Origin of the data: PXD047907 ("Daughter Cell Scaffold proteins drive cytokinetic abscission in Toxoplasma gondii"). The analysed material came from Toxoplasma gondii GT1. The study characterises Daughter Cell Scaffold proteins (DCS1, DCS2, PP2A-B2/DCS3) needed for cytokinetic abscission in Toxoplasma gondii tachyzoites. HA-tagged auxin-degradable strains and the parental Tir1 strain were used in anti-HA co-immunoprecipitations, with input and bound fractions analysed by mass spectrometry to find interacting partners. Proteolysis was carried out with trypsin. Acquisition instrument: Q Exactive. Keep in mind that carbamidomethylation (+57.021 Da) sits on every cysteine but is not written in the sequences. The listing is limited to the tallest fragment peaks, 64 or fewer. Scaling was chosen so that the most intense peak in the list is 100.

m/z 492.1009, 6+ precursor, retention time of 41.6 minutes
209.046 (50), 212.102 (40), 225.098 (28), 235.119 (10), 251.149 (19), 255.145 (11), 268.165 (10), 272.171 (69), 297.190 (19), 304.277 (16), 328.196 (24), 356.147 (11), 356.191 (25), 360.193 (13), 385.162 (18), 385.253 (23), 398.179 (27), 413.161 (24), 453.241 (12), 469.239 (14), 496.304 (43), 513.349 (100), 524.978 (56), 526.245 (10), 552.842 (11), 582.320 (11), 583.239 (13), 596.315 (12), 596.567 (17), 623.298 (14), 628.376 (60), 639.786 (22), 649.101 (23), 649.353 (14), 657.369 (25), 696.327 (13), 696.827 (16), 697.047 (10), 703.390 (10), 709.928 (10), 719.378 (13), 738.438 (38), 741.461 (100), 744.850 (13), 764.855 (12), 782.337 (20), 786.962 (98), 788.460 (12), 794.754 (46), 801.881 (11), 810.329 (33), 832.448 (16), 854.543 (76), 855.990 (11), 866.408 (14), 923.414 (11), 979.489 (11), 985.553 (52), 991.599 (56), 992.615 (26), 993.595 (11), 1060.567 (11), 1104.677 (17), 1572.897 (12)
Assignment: LGAGGPLGMSHPYHPGSNLLHLLDKLPR (high)
PTMs: none
Molecular formula: C133H211N39O35S
Calculated monoisotopic mass: 2946.5651 Da
Precursor mass error: -1.1 ppm
Cleavages seen: 15 of 27
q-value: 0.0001
Protein: RNA recognition motif-containing protein (TGGT1_290660, A0A125YNP2)
Residues: 202-229
Species: Toxoplasma gondii
Precursor neutral mass: 2946.562 Da
Residues whose order the peaks leave open: L1-G5, G8-H11, P12-H14, S17-L19, P27-R28
Fragment ions: 212.10 int GGP | 225.10 int SH | 235.12 int HP | 251.15 int LH | 255.15 y2-NH3 | 268.17 int GPL | 272.17 y2 | 328.20 a5 | 356.19 b5 | 385.25 y3 | 398.18 int HPY | 413.16 int GMSH | 453.24 b6 | 469.24 int PGSNL | 496.30 y8^2 | 513.35 y4 | 524.98 y14^3 | 552.84 y9^2 | 582.32 int PGSNLL | 623.30 int PLGMSH | 628.38 y5 | 657.37 y17^3 | 709.93 y12^2 | 738.44 y13^2 | 741.46 y6 | 786.96 y14^2 | 794.75 y21^3 | 832.45 y22^3 | 854.54 y7 | 985.55 y17^2 | 991.60 y8 | 1104.68 y9